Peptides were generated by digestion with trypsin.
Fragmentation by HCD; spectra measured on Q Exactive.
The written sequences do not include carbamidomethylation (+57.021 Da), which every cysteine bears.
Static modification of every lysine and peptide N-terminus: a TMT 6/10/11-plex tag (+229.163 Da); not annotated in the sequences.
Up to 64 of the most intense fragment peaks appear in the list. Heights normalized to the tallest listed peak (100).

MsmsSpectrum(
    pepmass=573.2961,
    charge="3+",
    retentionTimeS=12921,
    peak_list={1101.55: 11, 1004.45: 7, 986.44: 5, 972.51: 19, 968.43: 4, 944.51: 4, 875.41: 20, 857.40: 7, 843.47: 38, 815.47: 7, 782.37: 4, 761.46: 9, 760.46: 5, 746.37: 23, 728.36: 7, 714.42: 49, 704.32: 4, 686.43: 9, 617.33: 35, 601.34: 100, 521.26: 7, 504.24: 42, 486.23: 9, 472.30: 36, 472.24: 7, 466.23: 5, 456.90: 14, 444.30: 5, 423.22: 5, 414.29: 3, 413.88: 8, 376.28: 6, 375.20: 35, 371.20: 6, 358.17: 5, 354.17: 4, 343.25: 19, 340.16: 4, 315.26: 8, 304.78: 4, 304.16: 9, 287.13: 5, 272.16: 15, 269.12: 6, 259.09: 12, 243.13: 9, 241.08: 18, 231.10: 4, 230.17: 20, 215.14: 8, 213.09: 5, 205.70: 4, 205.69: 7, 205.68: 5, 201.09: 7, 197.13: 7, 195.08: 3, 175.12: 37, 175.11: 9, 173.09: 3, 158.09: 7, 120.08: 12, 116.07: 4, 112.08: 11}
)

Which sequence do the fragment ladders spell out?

Neutral mass 1716.866 Da (precursor m/z 573.2961, 3+).

y series, reading in from the C-terminus, initial value water plus a proton (19.018):
y1 175.12: +156.10 = R
y2 304.16: +129.04 = E
y3 375.20: +71.04 = A
y4 504.24: +129.04 = E
y5 617.33: +113.09 = L/I
y6 746.37: +129.04 = E
y7 875.41: +129.04 = E
y8 1004.45: +129.04 = E
End of the y ladder to MH+: 713.42 = a gap (residues unknown)

b ions: N-terminus first, starting mass one proton (1.007):
b1 343.25: +342.24 = L/I with the terminal +229.16
b2 472.30: +129.05 = E
b3 601.34: +129.04 = E
b4 714.42: +113.08 = L/I
b5 843.47: +129.05 = E
b6 972.51: +129.04 = E
b7 1101.55: +129.04 = E

Record: peptide IEELEEELEAER, matched; mass 1716.862 Da, calculated. The steps do not tell L from I, so the letters chosen there are not shown by the ladders.

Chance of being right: 99%
Annotated peaks:
y1-NH3: 158.09
EA-CO internal: 173.09
y1: 175.12
EA internal: 201.09
EL-CO internal: 215.14
tag ion: 230.17
EE-CO internal: 231.10
EE-H2O internal: 241.08
EL internal: 243.13
EE internal: 259.09
y2-NH3: 287.13
y2: 304.16
a1: 315.26
b1: 343.25
y3-NH3: 358.17
y3: 375.20
a2: 444.30
b2: 472.30
y4-H2O: 486.23
y4: 504.24
b3: 601.34
y5: 617.33
a4: 686.43
b4: 714.42
y6-H2O: 728.36
y6: 746.37
a5: 815.47
b5: 843.47
y7-H2O: 857.40
y7: 875.41
a6: 944.51
b6: 972.51
y8-H2O: 986.44
y8: 1004.45
b7: 1101.55